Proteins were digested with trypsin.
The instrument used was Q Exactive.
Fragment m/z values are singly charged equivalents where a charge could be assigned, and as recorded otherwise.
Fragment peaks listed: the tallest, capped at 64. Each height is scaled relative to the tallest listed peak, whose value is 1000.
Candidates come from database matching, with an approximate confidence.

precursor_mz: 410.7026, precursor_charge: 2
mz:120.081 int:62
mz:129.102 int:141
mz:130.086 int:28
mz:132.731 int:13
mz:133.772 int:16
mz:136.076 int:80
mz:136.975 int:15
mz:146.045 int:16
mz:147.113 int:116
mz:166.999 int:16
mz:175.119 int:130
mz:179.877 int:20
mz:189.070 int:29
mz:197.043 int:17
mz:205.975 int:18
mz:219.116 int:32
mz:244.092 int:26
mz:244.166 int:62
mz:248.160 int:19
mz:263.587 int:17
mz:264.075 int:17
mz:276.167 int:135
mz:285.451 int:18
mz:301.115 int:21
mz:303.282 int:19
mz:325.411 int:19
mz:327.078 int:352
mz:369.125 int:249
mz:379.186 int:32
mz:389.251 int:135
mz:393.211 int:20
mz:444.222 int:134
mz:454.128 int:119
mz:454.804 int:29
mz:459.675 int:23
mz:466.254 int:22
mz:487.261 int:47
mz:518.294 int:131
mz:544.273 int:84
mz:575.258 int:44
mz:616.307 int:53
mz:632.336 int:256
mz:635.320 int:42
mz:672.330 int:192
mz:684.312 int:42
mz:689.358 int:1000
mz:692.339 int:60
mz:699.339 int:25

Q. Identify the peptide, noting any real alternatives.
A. MGNEITR
Certainty: 99%

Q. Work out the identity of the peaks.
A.
175.119 y1
189.070 b2
244.092 internal NE
276.167 y2
301.115 internal GNE
389.251 y3
518.294 y4
632.336 y5
672.330 y6-NH3
689.358 y6

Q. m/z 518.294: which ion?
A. At m/z 518.294: y4, corresponding to the last 4 residues (EITR), charge 1+.

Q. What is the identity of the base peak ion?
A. You are looking at y6 at m/z 689.358, which corresponds to the last 6 residues (GNEITR), charge 1+.

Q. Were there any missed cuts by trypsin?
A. None were missed.

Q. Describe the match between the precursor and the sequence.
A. Computed m/z 410.7027, giving -0.3 ppm error.